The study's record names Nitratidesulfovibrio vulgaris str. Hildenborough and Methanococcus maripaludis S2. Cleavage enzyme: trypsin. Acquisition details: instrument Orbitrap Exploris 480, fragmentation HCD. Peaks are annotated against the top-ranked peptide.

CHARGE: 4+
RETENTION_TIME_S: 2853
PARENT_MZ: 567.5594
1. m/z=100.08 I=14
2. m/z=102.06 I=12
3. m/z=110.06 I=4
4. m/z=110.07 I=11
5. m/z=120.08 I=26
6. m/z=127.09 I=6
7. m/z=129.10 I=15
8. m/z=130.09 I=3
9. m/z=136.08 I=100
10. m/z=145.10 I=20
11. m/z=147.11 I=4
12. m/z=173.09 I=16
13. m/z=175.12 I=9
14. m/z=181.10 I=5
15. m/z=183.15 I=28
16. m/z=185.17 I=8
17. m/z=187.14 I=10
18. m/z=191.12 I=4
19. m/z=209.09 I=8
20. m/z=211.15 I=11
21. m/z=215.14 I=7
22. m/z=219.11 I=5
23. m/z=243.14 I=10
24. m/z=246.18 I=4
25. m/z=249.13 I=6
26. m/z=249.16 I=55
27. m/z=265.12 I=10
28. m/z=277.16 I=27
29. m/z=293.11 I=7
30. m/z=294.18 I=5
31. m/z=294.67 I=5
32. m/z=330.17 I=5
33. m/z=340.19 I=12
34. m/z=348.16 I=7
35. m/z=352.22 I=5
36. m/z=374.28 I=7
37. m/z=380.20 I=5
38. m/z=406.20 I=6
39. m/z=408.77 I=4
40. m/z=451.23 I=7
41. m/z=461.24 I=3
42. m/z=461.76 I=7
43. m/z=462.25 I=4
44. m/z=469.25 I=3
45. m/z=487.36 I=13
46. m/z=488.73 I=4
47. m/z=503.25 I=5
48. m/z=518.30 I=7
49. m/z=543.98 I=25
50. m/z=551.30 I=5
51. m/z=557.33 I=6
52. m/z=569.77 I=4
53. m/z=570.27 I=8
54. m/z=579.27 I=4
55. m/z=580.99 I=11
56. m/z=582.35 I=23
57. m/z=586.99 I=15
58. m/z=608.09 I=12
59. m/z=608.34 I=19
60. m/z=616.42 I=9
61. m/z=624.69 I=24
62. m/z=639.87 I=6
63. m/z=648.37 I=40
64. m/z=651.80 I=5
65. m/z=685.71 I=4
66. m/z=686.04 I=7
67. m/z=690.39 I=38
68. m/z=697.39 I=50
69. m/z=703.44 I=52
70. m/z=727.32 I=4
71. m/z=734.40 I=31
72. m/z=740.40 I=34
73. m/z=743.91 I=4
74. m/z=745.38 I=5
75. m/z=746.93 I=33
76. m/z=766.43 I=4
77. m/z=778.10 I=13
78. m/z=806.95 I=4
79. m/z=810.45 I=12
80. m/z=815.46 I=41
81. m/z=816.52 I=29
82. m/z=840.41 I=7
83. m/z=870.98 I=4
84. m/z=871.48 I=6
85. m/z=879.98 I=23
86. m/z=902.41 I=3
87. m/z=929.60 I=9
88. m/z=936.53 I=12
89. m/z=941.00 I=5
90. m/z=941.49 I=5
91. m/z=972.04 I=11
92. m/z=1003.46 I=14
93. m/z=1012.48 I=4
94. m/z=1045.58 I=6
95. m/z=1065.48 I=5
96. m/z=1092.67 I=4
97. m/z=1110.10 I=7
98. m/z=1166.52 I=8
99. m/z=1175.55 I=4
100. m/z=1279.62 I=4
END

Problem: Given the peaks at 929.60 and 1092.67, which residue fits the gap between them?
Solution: Measured gap 163.07 versus residue mass 163.06: a match to tyrosine (Y).

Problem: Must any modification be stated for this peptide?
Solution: No.

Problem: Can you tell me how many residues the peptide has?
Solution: Length: 19 residues.

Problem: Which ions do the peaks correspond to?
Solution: {"imm E": 102.06, "imm H": 110.07, "y1-18": 129.10, "y1-17": 130.09, "imm Y": 136.08, "a2": 145.10, "y1": 147.11, "b2": 173.09, "y2": 246.18, "TLD internal": 330.17, "y6(2+)": 352.22, "y3": 374.28, "HEL internal": 380.20, "ELY internal": 406.20, "y7(2+)": 408.77, "y4": 487.36, "b10-18(2+)": 579.27, "y6": 703.44, "y7": 816.52, "y8": 929.60, "y15(2+)": 941.00, "b9": 1012.48, "y9": 1092.67, "b10": 1175.55}

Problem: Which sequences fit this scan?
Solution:
* ATTLDMHELYYLLSEIKVK (confident)